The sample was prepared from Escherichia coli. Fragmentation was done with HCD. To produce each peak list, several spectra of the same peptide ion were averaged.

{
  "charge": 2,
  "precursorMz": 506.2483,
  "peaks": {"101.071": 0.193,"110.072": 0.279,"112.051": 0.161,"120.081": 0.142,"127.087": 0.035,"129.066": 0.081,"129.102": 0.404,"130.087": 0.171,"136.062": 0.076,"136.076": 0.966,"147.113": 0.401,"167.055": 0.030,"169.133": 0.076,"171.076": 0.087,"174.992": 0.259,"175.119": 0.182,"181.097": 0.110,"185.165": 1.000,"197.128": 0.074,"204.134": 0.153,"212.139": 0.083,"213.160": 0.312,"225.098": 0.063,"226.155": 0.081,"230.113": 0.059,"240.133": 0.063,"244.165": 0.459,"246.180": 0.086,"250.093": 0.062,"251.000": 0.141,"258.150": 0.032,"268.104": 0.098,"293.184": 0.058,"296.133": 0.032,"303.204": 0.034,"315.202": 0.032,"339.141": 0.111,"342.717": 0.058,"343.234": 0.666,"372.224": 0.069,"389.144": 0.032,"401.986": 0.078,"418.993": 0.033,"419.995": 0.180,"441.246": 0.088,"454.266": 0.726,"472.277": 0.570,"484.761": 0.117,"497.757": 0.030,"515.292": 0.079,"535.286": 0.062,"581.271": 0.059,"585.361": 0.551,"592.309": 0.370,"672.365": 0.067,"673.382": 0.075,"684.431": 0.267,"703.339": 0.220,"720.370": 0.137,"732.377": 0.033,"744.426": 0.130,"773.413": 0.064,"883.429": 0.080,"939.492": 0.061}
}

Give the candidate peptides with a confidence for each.
* GAYQGYGAPK, 99%

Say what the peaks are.
m/z 147.113: y1
m/z 244.165: y2
m/z 315.202: y3
m/z 372.224: y4
m/z 535.286: y5
m/z 592.309: y6
m/z 720.370: y7
m/z 883.429: y8
m/z 129.066: b2
m/z 129.102: y1-H2O
m/z 130.087: y1-NH3
m/z 226.155: y2-H2O
m/z 703.339: y7-NH3
m/z 101.071: a2
m/z 136.076: imm(Y)

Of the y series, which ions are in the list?
y1, y2, y3, y4, y5, y6, y7 and y8.